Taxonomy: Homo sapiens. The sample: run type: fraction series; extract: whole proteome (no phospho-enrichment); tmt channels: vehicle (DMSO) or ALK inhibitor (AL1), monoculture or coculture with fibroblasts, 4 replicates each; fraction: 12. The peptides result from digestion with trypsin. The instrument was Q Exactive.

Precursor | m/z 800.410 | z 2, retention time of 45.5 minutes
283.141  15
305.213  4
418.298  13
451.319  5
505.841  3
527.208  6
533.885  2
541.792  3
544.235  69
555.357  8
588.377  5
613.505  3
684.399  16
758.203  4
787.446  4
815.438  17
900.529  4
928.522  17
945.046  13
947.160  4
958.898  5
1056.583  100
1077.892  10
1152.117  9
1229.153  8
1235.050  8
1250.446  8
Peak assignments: y5+ (544.24), b1+ (418.30), b2+ (555.36), b3+ (684.40), b4+ (815.44), b5+ (928.52), b6+ (1056.58), y5-NH3+ (527.21), a4+ (787.45), a5+ (900.53), QPG internal (283.14), intact tag (305.21)
Best match: [TMTpro]-IHEMLQPGQDQ
Assignment confidence: 99%
PTMs: a TMTpro tag on the N-terminus; Formula: C62[13C]7H111N17[15N]2O22S; Backbone bonds with an ion: 6 of 10; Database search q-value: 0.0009; Protein: Apolipoprotein L2 (APOL2, Q9BQE5); Residues: 327-337; Protein's organism: Homo sapiens; Measured neutral mass: 1598.805 Da